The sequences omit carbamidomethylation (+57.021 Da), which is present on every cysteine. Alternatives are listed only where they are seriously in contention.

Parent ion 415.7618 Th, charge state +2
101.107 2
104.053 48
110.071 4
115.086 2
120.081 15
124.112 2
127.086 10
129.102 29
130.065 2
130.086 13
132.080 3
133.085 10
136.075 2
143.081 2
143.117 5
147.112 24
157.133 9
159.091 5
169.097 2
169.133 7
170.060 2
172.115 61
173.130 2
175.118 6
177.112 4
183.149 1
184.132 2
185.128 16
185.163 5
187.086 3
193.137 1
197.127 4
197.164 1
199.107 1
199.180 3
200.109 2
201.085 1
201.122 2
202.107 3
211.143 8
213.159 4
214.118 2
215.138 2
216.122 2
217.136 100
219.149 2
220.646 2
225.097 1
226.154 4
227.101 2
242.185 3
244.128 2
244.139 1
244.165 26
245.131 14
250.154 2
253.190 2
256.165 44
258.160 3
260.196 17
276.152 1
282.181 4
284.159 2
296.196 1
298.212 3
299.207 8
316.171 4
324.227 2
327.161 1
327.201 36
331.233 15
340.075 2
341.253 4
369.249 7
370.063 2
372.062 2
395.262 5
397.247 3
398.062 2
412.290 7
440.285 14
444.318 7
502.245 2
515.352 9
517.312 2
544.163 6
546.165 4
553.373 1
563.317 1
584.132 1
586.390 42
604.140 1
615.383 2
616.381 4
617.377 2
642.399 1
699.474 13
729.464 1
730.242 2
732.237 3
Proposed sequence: MLAAIALK (99%)
Formula: C38H71N9O9S; Mass error: -0.6 ppm; Intensity explained: 55%; Bond coverage: 7 of 7; Precursor neutral mass: 829.509 Da; Residues the ladder does not order: none
Ions assigned:
- y1 +K, 147.11
- y2 +L, 260.20
- y3 +A, 331.23
- y4 +I, 444.32
- y5 +A, 515.35
- y6 +A, 586.39
- y7 +L, 699.47
- b2 +ML, 245.13
- b3 +A, 316.17
- y1-H2O, 129.10
- y1-NH3, 130.09
- y2-H2O, 242.19
- a2, 217.14
- internal LAA, 256.17
- internal IAL, 298.21
- internal AAIA, 327.20
- internal LAAI, 369.25
- K immonium, 101.11
- M immonium, 104.05

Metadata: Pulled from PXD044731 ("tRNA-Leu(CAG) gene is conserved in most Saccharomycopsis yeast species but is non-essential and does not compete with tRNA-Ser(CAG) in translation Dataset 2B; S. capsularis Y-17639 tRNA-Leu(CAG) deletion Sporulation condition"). The sample was prepared from Saccharomycopsis capsularis. The sample: strain: NRRL Y-17639; genotype: tRNA-Leu(CAG) deletion; material: cells; treatment: sporulation condition; medium: YM agar; time: 24 days at 25 °C. Digestion protease: trypsin. Fragment spectra were generated by HCD and measured on Q Exactive.